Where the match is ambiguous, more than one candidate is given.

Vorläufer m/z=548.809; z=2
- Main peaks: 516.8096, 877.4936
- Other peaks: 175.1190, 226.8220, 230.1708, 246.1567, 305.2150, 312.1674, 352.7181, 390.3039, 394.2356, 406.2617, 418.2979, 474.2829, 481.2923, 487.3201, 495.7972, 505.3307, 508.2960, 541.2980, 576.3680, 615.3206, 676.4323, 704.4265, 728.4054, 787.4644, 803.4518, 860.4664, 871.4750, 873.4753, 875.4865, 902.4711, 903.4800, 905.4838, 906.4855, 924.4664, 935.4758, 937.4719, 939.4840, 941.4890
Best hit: [TMTpro]-LSAQM[Oxidation]AR, 0.90
Modifications: a TMTpro tag on the N-terminus and oxidation on M5
Share of listed intensity explained: 48%
Bond coverage: 6 of 6
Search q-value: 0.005
Stretches of unproven order: none
Fragment matches: y1 (175.1190); y2 (246.1567); tag ion (305.2150); a1 (390.3039); b1 (418.2979); b2-H2O (487.3201); b2 (505.3307); parent-CH4SO 2+ (516.8096); b3 (576.3680); y6-CH4SO (615.3206); a4 (676.4323); b4 (704.4265); b5-CH4SO (787.4644)

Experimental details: Proteins were cut into peptides with trypsin. The experiment used Orbitrap Fusion Lumos as its mass spectrometer.